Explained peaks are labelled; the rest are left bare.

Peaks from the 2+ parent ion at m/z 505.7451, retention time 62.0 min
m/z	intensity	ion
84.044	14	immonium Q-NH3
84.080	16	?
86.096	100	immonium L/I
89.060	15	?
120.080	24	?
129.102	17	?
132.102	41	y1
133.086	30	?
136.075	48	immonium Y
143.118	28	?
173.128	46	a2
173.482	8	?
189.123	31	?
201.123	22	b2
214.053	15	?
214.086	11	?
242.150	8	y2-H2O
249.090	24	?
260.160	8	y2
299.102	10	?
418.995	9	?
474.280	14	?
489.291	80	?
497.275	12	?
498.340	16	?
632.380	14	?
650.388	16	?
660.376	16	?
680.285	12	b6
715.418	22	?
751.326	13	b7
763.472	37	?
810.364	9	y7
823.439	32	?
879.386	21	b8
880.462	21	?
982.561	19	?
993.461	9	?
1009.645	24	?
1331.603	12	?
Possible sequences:
1. SLDSYNAQL (very high, 99%)
Modifications: none
Formula: C43H67N11O17
Monoisotopic mass: 1009.4716 Da
Error: +4.0 ppm
Backbone bonds with an ion: 4 of 8
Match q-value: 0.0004
Source protein: Centromere protein F (CENPF, P49454)
Precursor neutral mass: 1009.476 Da
Residues whose order the peaks leave open: S1-L2, D3-N6
Probable co-eluting peptide: TM(+15.99)IKGLYGI, 2+, precursor 506.28. Ions: 189.123: y2, 249.090: b2, 650.388: y6, 660.376: b6, 763.472: y7, 823.439: b7, 880.462: b8

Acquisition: The sample under study is from Homo sapiens. Recorded for this sample: run type: fraction series; strain: SK-N-MC expressing HLA-A*02:01; material: cells; health: Ewing sarcoma; treatment: untreated; extract: HLA class I peptides (bb7.2 immunoprecipitation); fraction: 6. The peptides were not produced by a protease digestion step. The mass spectrometer was Orbitrap Fusion.